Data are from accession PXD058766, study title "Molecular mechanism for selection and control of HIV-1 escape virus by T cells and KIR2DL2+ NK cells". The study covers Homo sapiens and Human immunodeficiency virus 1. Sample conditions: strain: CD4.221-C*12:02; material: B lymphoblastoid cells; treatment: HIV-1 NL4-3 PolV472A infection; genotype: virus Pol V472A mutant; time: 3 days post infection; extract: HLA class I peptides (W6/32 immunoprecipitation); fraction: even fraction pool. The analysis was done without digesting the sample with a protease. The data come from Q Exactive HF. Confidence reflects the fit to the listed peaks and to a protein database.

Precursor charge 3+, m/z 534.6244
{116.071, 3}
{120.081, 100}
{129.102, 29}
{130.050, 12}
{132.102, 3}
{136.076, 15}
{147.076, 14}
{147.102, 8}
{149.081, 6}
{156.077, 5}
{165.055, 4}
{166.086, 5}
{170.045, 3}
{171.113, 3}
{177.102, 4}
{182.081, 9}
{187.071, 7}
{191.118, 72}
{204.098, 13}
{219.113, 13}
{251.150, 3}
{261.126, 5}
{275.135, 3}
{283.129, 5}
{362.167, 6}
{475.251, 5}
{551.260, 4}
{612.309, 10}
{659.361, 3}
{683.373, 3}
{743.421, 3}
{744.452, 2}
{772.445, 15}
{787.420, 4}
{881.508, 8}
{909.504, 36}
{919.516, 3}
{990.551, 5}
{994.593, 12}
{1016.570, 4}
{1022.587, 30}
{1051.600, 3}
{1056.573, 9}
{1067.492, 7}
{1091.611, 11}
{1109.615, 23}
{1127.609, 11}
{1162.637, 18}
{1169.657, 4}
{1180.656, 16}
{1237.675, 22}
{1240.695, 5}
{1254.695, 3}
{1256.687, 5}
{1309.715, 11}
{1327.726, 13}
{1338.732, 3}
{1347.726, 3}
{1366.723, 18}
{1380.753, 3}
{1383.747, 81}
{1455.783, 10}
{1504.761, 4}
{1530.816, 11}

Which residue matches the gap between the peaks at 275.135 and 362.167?
The gap comes to 87.032. The residue that fits is serine (S), residue mass 87.032.

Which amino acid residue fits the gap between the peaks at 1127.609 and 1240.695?
The two peaks differ by 113.086; this matches leucine or isoleucine (L/I), residue mass 113.084.

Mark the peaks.
147.076,y1
204.098,y2
275.135,y3
362.167,y4
475.251,y5
612.309,y6
1051.600,y10
1383.747,y13
1530.816,y14
219.113,b2
551.260,b5
990.551,b9
1127.609,b10
1240.695,b11
1327.726,b12
1455.783,b14
130.050,y1-NH3
187.071,y2-NH3
1162.637,y11-NH3
1366.723,y13-NH3
683.373,y13-H2O²⁺
1309.715,b12-H2O
1380.753,b13-H2O
191.118,a2
251.150,int LH
120.081,imm F

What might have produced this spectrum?
  AFGFQGRLLHLSAGQ: 99%

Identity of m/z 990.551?
That's b9 at m/z 990.551, in other words the first 9 residues (AFGFQGRLL), charge 1+.